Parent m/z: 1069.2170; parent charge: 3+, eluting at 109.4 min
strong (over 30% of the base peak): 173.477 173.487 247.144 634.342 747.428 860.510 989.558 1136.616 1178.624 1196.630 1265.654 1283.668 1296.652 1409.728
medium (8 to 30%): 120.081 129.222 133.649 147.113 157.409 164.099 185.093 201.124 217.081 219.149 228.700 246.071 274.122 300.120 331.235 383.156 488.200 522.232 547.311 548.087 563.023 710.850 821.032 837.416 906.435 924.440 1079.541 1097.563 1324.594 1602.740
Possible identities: {"VFLPSHSLDTVSPSDTLLC(cam)FELLSSELAK": "99%"}
Modifications: carbamidomethylation on C19; Chemical formula: C144H229N33O47S; Monoisotopic mass: 3204.6264 Da; Precursor error: +0.9 ppm; Bonds covered: 14 of 28; Species: Homo sapiens; Precursor neutral mass: 3204.629 Da; Stretches of unproven order: V1-F2, L3-T10, P13-L17, S25-E26, L27-A28
Marked peaks: 120.081 -> F immonium; 147.113 -> y1; 185.093 -> PS internal; 201.124 -> y2-NH3; 217.081 -> DT internal; 219.149 -> a2; 247.144 -> b2; 274.122 -> LC(cam) internal; 300.120 -> PSD internal; 331.235 -> y3; 547.311 -> y5; 634.342 -> y6; 747.428 -> y7; 860.510 -> y8; 989.558 -> y9; 1079.541 -> b10-H2O; 1097.563 -> b10; 1136.616 -> y10; 1178.624 -> b11-H2O; 1196.630 -> b11; 1265.654 -> b12-H2O; 1283.668 -> b12; 1296.652 -> y11; 1409.728 -> y12

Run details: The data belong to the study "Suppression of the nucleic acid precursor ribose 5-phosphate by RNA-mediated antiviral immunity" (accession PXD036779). Sampled organism(s): Homo sapiens. Sample conditions: strain: HEK293 (PKR suppressed); material: cells; time: 48 h after transfection; extract: GFP-Trap pull-down, tryptic digest. Cleaved with trypsin. Instrument used: Orbitrap Fusion.